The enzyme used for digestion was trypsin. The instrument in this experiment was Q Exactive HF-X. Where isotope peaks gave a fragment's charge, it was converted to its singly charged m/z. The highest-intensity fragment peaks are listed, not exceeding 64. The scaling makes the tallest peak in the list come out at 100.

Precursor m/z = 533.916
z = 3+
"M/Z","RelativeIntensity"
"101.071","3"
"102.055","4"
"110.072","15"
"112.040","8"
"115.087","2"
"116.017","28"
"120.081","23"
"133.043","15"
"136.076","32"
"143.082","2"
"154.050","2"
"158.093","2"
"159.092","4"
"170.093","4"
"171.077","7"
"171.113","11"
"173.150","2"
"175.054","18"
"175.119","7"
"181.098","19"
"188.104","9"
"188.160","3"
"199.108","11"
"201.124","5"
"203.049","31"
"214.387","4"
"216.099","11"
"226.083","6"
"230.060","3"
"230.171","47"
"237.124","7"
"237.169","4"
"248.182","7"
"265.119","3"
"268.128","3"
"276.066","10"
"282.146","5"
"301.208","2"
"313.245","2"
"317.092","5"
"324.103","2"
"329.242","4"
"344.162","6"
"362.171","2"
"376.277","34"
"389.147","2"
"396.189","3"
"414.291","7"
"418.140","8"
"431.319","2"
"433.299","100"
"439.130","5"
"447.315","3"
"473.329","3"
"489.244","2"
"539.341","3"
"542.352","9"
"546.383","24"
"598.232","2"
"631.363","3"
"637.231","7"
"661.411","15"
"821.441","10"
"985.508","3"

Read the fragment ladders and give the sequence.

The 3+ precursor at m/z 533.916 corresponds to a neutral mass of 1598.726 Da.

Take water plus a proton (19.018) as the start and read the y series from the C-terminus:
y1 376.277: +357.259 = K(+229.16)
y2 433.299: +57.022 = G
y3 546.383: +113.084 = L/I
y4 661.411: +115.028 = D
y5 821.441: +160.030 = C(+57.02)
From the end of the y ladder to the whole peptide (MH+): 778.29 = an open gap

Reading the b ions from the N-terminus, with a proton (1.007) as the start:
b 203.049: +202.042 = a mass that would fit D + S
b 317.092: +114.043 = N
b 418.140: +101.048 = T

The complement of y 821.441 lies 361.16 from b 418.140: an open gap

Partial sequence: [202.042 Da]NT[361.16 Da]C[Carbamidomethyl]DLGK[TMT6plex]. Each L may be isoleucine.

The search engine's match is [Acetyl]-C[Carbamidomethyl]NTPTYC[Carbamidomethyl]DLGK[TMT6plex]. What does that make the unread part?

The gap of 202.042 is [Acetyl]-C[Carbamidomethyl], calculated 202.041.
The gap of 361.16 is PTY, calculated 361.164.
Peptide mass: 1598.727 Da (calculated).

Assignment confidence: secure
Assigned peaks: 376.277 y1, 433.299 y2, 546.383 y3, 661.411 y4, 821.441 y5, 203.049 b1, 317.092 b2, 418.140 b3, 598.232 b5-H2O, 175.054 a1, 171.113 int(LG), 181.098 int(TP-H2O), 188.104 int(NT-CO), 199.108 int(TP), 216.099 int(NT), 237.124 int(TY-CO), 265.119 int(TY), 276.066 int(C[Carbamidomethyl]D), 324.103 int(YC[Carbamidomethyl]), 344.162 int(PTY-H2O), 362.171 int(PTY), 439.130 int(YC[Carbamidomethyl]D), 637.231 int(PTYC[Carbamidomethyl]D), 133.043 Imm-C(cam), 136.076 Imm-Y, 230.171 tag ion